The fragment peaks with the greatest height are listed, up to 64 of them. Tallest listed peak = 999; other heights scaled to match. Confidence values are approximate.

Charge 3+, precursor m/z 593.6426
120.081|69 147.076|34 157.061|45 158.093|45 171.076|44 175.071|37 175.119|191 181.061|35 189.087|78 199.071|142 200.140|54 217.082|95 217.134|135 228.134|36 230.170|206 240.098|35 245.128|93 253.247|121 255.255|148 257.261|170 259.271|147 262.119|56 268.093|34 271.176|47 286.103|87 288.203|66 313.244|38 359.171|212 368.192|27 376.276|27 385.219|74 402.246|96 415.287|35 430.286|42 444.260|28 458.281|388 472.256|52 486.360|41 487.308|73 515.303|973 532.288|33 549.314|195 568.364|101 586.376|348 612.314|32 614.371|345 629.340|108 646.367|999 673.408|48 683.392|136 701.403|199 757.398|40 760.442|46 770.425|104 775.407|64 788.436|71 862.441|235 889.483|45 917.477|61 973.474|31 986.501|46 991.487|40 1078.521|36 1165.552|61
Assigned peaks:
m/z 120.081: F immonium
m/z 147.076: internal SS-CO
m/z 157.061: internal SS-H2O
m/z 158.093: y1-NH3
m/z 175.071: internal SS
m/z 175.119: y1
m/z 189.087: internal SE-CO
m/z 199.071: internal SE-H2O
m/z 200.140: internal NL-CO
m/z 217.082: internal SE
m/z 217.134: internal PF-CO
m/z 228.134: internal NL
m/z 230.170: whole tag
m/z 245.128: internal PF
m/z 262.119: internal FN
m/z 271.176: y2-NH3
m/z 288.203: y2
m/z 359.171: internal PFN
m/z 385.219: y3-NH3
m/z 402.246: y3
m/z 430.286: a1
m/z 458.281: b1
m/z 472.256: internal PFNL
m/z 487.308: a2
m/z 515.303: b2
m/z 532.288: y4-NH3
m/z 549.314: y4
m/z 586.376: a3
m/z 614.371: b3
m/z 629.340: y5-NH3
m/z 646.367: y5
m/z 673.408: a4
m/z 683.392: b4-H2O
m/z 701.403: b4
m/z 757.398: y6-H2O
m/z 760.442: a5
m/z 770.425: b5-H2O
m/z 775.407: y6
m/z 788.436: b5
m/z 862.441: y7
m/z 889.483: a6
m/z 917.477: b6
m/z 973.474: y8-H2O
m/z 986.501: b7-H2O
m/z 991.487: y8
m/z 1078.521: y9
m/z 1165.552: y10
Ranking:
- [TMT6plex]-K[Succinyl]GVSSESEPFNLR	0.90
Modifications: a TMT 6/10/11-plex tag on the N-terminus and succinylation on K1
Theoretical neutral mass: 1777.9049 Da
Share of listed intensity explained: 85%
Bond coverage: 12 of 12
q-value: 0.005
Precursor neutral mass: 1777.906 Da

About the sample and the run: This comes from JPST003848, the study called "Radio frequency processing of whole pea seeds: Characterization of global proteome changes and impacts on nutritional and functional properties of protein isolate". The sample derives from Lathyrus oleraceus subsp. oleraceus. The sample: material: seed protein isolate. Proteolysis: trypsin. Mass spectrometer used: Q Exactive.